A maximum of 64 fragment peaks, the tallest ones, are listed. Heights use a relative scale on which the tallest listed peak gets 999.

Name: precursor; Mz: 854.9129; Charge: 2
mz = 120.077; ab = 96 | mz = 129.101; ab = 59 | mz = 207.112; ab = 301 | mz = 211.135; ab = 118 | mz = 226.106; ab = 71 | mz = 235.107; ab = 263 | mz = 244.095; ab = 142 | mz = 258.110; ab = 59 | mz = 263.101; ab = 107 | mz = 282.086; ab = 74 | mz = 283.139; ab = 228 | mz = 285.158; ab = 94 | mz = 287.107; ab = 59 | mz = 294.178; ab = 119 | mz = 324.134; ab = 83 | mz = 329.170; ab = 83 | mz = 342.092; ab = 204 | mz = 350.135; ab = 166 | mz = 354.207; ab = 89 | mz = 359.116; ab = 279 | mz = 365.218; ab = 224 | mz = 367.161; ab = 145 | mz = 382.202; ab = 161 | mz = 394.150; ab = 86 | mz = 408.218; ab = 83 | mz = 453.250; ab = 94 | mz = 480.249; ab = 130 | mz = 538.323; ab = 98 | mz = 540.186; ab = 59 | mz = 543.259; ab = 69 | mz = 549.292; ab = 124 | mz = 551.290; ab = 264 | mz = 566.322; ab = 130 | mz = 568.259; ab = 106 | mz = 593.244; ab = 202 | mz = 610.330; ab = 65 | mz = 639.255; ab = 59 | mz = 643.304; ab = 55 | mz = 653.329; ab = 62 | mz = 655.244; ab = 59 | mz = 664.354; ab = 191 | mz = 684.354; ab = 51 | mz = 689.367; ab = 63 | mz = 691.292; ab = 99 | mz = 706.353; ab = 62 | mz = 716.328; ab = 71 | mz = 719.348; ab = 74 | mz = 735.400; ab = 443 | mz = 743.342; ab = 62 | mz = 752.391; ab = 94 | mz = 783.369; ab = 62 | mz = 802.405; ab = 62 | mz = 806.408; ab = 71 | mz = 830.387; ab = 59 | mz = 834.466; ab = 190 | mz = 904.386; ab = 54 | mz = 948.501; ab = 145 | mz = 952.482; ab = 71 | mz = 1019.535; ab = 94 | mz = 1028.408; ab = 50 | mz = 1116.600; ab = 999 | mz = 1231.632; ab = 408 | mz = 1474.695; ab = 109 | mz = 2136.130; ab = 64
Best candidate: SFDQDPANVALADAFK
Conf.: near certain
Chemical formula: C76H113N19O26; Theoretical neutral mass: 1707.8104 Da; Matched intensity: 56%; Cleavages seen: 13 of 15; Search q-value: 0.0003; Stretches of unproven order: S1-F2, F15-K16
Fragment ions:
mz = 120.077; ab = 96; id = none | mz = 129.101; ab = 59; id = y1-H2O | mz = 207.112; ab = 301; id = a2 | mz = 211.135; ab = 118; id = none | mz = 226.106; ab = 71; id = none | mz = 235.107; ab = 263; id = b2 | mz = 244.095; ab = 142; id = none | mz = 258.110; ab = 59; id = none | mz = 263.101; ab = 107; id = int(FD) | mz = 282.086; ab = 74; id = none | mz = 283.139; ab = 228; id = int(PAN) | mz = 285.158; ab = 94; id = none | mz = 287.107; ab = 59; id = none | mz = 294.178; ab = 119; id = y2 | mz = 324.134; ab = 83; id = none | mz = 329.170; ab = 83; id = none | mz = 342.092; ab = 204; id = none | mz = 350.135; ab = 166; id = b3 | mz = 354.207; ab = 89; id = none | mz = 359.116; ab = 279; id = int(DQD) | mz = 365.218; ab = 224; id = y3 | mz = 367.161; ab = 145; id = none | mz = 382.202; ab = 161; id = none | mz = 394.150; ab = 86; id = none | mz = 408.218; ab = 83; id = none | mz = 453.250; ab = 94; id = none | mz = 480.249; ab = 130; id = y4 | mz = 538.323; ab = 98; id = none | mz = 540.186; ab = 59; id = none | mz = 543.259; ab = 69; id = none | mz = 549.292; ab = 124; id = none | mz = 551.290; ab = 264; id = y5 | mz = 566.322; ab = 130; id = none | mz = 568.259; ab = 106; id = none | mz = 593.244; ab = 202; id = none | mz = 610.330; ab = 65; id = none | mz = 639.255; ab = 59; id = none | mz = 643.304; ab = 55; id = none | mz = 653.329; ab = 62; id = none | mz = 655.244; ab = 59; id = none | mz = 664.354; ab = 191; id = y6 | mz = 684.354; ab = 51; id = none | mz = 689.367; ab = 63; id = none | mz = 691.292; ab = 99; id = none | mz = 706.353; ab = 62; id = none | mz = 716.328; ab = 71; id = none | mz = 719.348; ab = 74; id = none | mz = 735.400; ab = 443; id = y7 | mz = 743.342; ab = 62; id = none | mz = 752.391; ab = 94; id = none | mz = 783.369; ab = 62; id = none | mz = 802.405; ab = 62; id = y15-H2O 2+ | mz = 806.408; ab = 71; id = none | mz = 830.387; ab = 59; id = none | mz = 834.466; ab = 190; id = y8 | mz = 904.386; ab = 54; id = none | mz = 948.501; ab = 145; id = y9 | mz = 952.482; ab = 71; id = none | mz = 1019.535; ab = 94; id = y10 | mz = 1028.408; ab = 50; id = none | mz = 1116.600; ab = 999; id = y11 | mz = 1231.632; ab = 408; id = y12 | mz = 1474.695; ab = 109; id = y14 | mz = 2136.130; ab = 64; id = none

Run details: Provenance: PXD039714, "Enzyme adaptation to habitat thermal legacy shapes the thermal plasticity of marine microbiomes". Protease: trypsin. MS/MS acquired on TripleTOF 5600.